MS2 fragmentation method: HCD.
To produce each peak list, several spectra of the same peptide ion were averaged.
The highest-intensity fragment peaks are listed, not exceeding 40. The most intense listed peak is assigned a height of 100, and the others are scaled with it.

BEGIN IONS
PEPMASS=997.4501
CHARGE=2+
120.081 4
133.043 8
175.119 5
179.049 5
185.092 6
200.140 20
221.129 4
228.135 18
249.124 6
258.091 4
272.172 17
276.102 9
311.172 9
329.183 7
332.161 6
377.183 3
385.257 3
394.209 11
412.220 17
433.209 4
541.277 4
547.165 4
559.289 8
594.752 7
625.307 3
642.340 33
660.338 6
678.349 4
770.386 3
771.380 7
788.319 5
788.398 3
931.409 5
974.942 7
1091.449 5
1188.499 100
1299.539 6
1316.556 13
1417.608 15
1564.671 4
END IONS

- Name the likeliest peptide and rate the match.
  #1 NLTTFTQPC(+57.02)C(+57.02)EPC(+57.02)LPR [99%]

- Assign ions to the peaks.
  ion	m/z
Imm-F	120.081
Imm-C(cam)	133.043
y(1)	175.119
a(2)	200.140
internal TF-CO	221.129
b(2)	228.135
internal TF	249.124
internal PC(+57.02)	258.091
y(2)	272.172
b(3)-H2O	311.172
b(3)	329.183
internal FTQ	377.183
y(3)	385.257
b(4)-H2O	412.220
internal PC(+57.02)C(+57.02)E	547.165
b(5)-H2O	559.289
y(9)++	594.752
y(5)	642.340
b(6)-H2O	660.338
b(6)	678.349
y(6)	771.380
b(7)-H2O	788.398
y(7)	931.409
y(8)	1091.449
y(9)	1188.499
y(10)-NH3	1299.539
y(10)	1316.556
y(11)	1417.608
y(12)	1564.671

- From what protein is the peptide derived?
  Keratin-associated protein 3-2 (KRTAP3-2, Q9BYR7), residues 81 to 96; number of other genes with the same peptide: 1.